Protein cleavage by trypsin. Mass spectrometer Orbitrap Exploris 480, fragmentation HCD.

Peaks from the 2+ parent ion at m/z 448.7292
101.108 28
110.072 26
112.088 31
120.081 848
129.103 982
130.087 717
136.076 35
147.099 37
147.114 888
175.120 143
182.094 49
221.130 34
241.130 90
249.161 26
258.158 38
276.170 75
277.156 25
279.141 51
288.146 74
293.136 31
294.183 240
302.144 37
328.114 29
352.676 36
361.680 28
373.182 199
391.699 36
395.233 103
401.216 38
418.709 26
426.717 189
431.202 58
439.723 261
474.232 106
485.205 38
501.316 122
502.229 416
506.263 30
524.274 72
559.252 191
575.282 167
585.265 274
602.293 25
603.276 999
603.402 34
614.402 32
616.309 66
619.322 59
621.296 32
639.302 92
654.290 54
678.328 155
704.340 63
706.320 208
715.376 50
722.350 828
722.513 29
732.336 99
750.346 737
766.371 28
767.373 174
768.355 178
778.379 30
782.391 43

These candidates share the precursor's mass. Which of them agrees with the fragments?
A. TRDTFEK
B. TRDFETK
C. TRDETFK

Answer: C
Matches (b and y ions) = 8 for A, 6 for B and 11 for C.

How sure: 0.99
Explained peaks:
| m/z | ion |
|---|---|
| 101.108 | imm(K) |
| 112.088 | imm(R-NH3) |
| 120.081 | imm(F) |
| 129.103 | y(1)-H2O |
| 130.087 | y(1)-NH3 |
| 147.114 | y(1) |
| 241.130 | b(2)-NH3 |
| 258.158 | b(2) |
| 276.170 | y(2)-H2O |
| 277.156 | y(2)-NH3 |
| 293.136 | b(5)-H2O++ |
| 294.183 | y(2) |
| 302.144 | b(5)++ |
| 373.182 | b(3) |
| 395.233 | y(3) |
| 439.723 | precursor-H2O++ |
| 474.232 | a(4) |
| 485.205 | b(4)-NH3 |
| 502.229 | b(4) |
| 506.263 | y(4)-H2O |
| 524.274 | y(4) |
| 575.282 | a(5) |
| 585.265 | b(5)-H2O |
| 603.276 | b(5) |
| 621.296 | y(5)-H2O |
| 639.302 | y(5) |
| 722.350 | a(6) |
| 732.336 | b(6)-H2O |
| 750.346 | b(6) |
| 778.379 | y(6)-NH3 |